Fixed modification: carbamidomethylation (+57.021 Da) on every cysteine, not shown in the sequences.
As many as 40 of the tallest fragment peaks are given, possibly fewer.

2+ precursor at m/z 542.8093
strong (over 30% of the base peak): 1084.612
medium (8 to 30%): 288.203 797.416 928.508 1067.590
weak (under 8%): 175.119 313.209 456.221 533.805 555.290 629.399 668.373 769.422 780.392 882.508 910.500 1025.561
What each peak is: y1 +R (175.119); y2 +I (288.203); y5 +VLE (629.399); y8 +PSD (928.508); b4 (456.221); b5 +V (555.290); b6 +L (668.373); b7 +E (797.416); b8 +I (910.500); b7-17 (780.392); a7 (769.422); a8 (882.508); prec-18(2+) (533.805); prec (1084.612)
Plausible peptides:
#1 RPSDVLEIR: 99%
Error: +0.4 ppm | Explained intensity: 88% | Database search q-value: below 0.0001 | Source protein: Pyruvate kinase (pyk, Q99TG5) | Position in protein: 196-204 | Species: Staphylococcus aureus | Order not fixed by the main ion series: P2-D4

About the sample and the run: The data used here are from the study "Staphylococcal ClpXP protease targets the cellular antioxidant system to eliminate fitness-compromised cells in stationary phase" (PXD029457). Material from Staphylococcus aureus was analysed. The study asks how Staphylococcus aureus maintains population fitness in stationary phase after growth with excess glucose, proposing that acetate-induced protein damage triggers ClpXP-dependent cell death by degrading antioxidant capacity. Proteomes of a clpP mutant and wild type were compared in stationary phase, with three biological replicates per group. Proteins were subjected to digestion with trypsin. Acquired on Orbitrap Fusion Lumos.